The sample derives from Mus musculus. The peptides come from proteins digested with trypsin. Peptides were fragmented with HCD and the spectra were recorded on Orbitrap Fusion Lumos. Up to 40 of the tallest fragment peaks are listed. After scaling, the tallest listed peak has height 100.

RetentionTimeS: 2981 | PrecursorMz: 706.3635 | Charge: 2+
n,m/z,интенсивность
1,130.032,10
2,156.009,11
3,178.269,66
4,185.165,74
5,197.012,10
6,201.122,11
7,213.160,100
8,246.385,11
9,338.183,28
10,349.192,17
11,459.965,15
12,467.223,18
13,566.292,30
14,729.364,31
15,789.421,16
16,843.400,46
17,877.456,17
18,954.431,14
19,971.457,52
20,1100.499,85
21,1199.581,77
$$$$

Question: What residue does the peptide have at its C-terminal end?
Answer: R = arginine.

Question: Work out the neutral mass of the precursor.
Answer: First m/z − 1.00728, then × 2: 1410.712 Da.

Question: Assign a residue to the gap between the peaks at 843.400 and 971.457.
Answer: The step is 128.057; glutamine (Q) has residue mass 128.059 and matches it.

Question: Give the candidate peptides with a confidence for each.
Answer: VLVEQNYVEYR
P(correct): 99%
Next best: none close

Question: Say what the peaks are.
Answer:
338.183 → y2
467.223 → y3
566.292 → y4
843.400 → y6
971.457 → y7
1100.499 → y8
213.160 → b2
954.431 → y7-NH3
185.165 → a2

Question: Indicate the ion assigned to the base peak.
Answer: The annotation at m/z 213.160 is b2, which stands for the first 2 residues (VL), charge 1+.

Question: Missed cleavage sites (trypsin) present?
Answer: Zero.

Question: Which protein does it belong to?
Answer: MAGE family member B6B1 (Mageb6b2, A2AHM1), residues 251 to 261; number of other genes with the same peptide: 1.

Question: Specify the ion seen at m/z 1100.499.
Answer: Peak at m/z 1100.499, assigned y8: the last 8 residues (EQNYVEYR), charge 1+.